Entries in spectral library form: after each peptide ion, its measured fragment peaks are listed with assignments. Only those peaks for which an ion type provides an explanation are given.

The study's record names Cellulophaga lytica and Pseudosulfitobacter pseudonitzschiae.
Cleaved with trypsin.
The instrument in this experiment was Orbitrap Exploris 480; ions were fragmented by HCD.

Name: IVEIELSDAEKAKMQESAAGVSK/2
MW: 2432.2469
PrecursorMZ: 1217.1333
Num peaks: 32
185.165 22 a2
213.160 31 b2
234.146 16 y2
243.134 10 internal EI
333.214 13 y3
342.203 71 b3
372.175 12 internal EIE
390.235 50 y4
427.290 11 a4
455.286 22 b4
461.272 34 y5
471.246 21 internal VEIE
532.309 13 y6
556.335 10 a5
584.330 56 b5
619.342 31 y7
697.415 23 b6
748.381 16 y8
876.451 15 y9
899.478 12 b8
970.518 10 b9
1007.484 24 y10
1008.487 25 y10 iso1
1100.565 12 b21^2
1101.070 30 b21^2 iso1
1135.579 25 y11
1206.615 25 y12
1207.617 29 y12 iso1
1208.628 100 prec-NH3^2
1334.712 15 y13
1426.781 9 b13
1534.798 13 y15
Confidence in the match: 99%

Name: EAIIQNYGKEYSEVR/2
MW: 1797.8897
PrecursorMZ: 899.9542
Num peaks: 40
173.092 12 a2
175.119 22 y1
183.076 11 b2-H2O
201.087 91 b2
242.150 15 internal IQ
274.188 41 y2
296.161 14 b3-H2O
314.171 100 b3
356.193 7 internal IQN
399.261 11 a4
403.231 6 y3
409.245 8 b4-H2O
427.255 21 b4
490.264 15 y4
555.312 8 b5
622.798 10 y10^2
652.335 5 b6-NH3
653.327 29 y5
677.822 11 y11-H2O^2
678.318 31 y11-NH3^2
686.829 23 y11^2
743.371 65 y12^2
782.369 36 y6
799.912 33 y13^2
814.411 6 b7-H2O
832.422 7 b7
835.433 10 y14^2
890.950 51 prec-H2O^2
891.447 78 prec-NH3^2
910.464 14 y7
967.486 81 y8
1130.550 51 y9
1146.577 5 b10
1227.563 17 y10-NH3
1244.592 88 y10
1354.646 5 y11-H2O
1355.627 31 y11-NH3
1372.651 77 y11
1468.715 8 y12-NH3
1485.737 30 y12
Confidence in the match: 99%

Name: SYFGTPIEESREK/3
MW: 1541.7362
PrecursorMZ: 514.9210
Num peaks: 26
102.055 4 imm E
120.081 18 imm F
129.102 14 y1-H2O
130.087 4 y1-NH3
136.076 18 imm Y
147.113 11 y1
183.149 11 internal PI-CO
205.097 9 internal FG
211.144 5 internal PI
223.108 100 a2
251.102 13 b2
306.144 7 internal FGT
485.251 5 y8-H2O^2
494.259 80 y8^2
519.288 7 y4
535.779 14 y9-H2O^2
544.784 12 y9^2
564.286 7 y10-H2O^2
573.296 18 y10^2
637.822 13 y11-H2O^2
646.828 27 y11^2
648.333 11 y5
759.359 5 y6-H2O
777.374 33 y6
890.462 13 y7
987.511 34 y8
Confidence in the match: 99%

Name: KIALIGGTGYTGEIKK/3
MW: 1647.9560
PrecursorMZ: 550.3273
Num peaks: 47
129.102 100 y1-H2O
130.086 5 y1-NH3
136.076 72 imm Y
147.113 17 y1
157.133 8 internal IA-CO
185.129 15 internal IA
242.187 12 b2
275.208 20 y2
288.120 10 internal TGE
298.212 15 internal IAL
338.205 15 y6^2
368.741 8 b8-H2O^2
388.292 15 y3
397.251 7 b9-H2O^2
398.309 8 a4
419.737 10 y7^2
426.306 25 b4
439.243 8 y8-H2O^2
448.246 15 y8^2
498.773 7 y9^2
511.398 10 a5
517.340 5 y4
527.283 8 y10^2
538.317 6 b11^2
539.393 21 b5
544.321 13 prec-H2O^3
546.789 9 y11-H2O^2
555.793 17 y11^2
574.356 55 y5
603.331 10 y12-H2O^2
612.333 17 y12^2
653.433 19 b7
668.880 6 y13^2
675.404 88 y6
695.394 7 y14-H2O^2
704.397 17 y14^2
760.938 8 y15^2
793.494 9 b9-H2O
811.505 35 b9
838.466 27 y7
895.488 47 y8
974.576 11 b10
996.533 6 y9
1053.550 8 y10
1092.567 11 y11-H2O
1110.579 38 y11
1223.667 9 y12
Confidence in the match: 99%

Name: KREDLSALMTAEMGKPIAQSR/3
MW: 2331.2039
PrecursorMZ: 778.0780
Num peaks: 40
104.053 6 imm M
186.124 10 internal GK
302.135 12 internal TAE
317.165 4 internal MGK
336.196 5 y6^2
400.244 5 y7^2
457.260 8 b8^2
461.247 7 y4
494.275 10 y9^2
522.781 6 b9^2
529.275 6 b4
558.796 4 y10^2
564.298 12 b10-H2O^2
573.302 8 b10^2
594.317 4 y11^2
599.817 6 b11-H2O^2
608.820 8 b11^2
644.838 7 y12^2
664.338 5 b12-H2O^2
671.384 100 y6
673.344 25 b12^2
710.355 4 y13^2
738.863 7 b13^2
767.370 5 b14^2
772.077 12 prec-H2O^3
799.483 8 y7
800.438 8 b7
831.423 23 b15^2
856.502 34 y8
913.515 14 b8
936.493 4 b17^2
987.542 19 y9
1044.545 12 b9
1116.583 15 y10
1187.622 8 y11
1216.632 6 b11
1288.661 7 y12
1345.681 14 b12
1476.734 5 b13
1533.731 7 b14
Confidence in the match: 99%

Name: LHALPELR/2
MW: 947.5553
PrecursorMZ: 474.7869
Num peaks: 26
102.055 4 imm E
110.071 16 imm H
158.093 2 y1-NH3
175.119 10 y1
181.108 2 internal HA-CO
209.104 7 internal HA
223.155 14 a2
227.103 2 internal PE
251.150 44 b2
271.178 1 y2-NH3
282.181 1 internal ALP
288.203 18 y2
304.177 4 b3-H2O
322.187 23 b3
340.188 1 internal LPE
407.277 2 a4
418.243 51 y7^2
435.272 4 b4
465.779 1 prec-H2O^2
497.272 7 y4-NH3
514.298 28 y4
627.383 26 y5
661.367 2 b6
681.399 1 y6-NH3
698.420 100 y6
835.483 4 y7
Confidence in the match: 99%